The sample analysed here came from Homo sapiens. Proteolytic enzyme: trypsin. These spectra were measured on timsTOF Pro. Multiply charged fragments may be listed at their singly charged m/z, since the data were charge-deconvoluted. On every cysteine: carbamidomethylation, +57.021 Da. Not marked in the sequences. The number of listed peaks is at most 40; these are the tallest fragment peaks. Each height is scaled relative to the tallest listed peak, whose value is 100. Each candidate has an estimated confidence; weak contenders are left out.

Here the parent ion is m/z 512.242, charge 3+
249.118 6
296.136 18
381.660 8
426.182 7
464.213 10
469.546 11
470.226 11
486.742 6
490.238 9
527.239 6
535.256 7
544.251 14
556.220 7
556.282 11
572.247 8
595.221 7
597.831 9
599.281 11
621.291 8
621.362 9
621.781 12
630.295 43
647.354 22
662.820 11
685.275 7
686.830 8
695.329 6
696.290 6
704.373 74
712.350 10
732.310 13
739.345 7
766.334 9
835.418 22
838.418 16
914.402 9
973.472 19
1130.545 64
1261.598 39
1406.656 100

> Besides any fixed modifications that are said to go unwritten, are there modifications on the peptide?
Negative.

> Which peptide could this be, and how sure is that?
{"GAFEGTHMGPFVER": "99%"}

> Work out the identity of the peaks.
* 296.136 = internal GTH
* 486.742 = y8 2+
* 621.291 = y11-H2O 2+
* 621.781 = y11-NH3 2+
* 630.295 = y11 2+
* 647.354 = y5
* 704.373 = y6
* 739.345 = y13 2+
* 835.418 = y7
* 1130.545 = y10
* 1406.656 = y12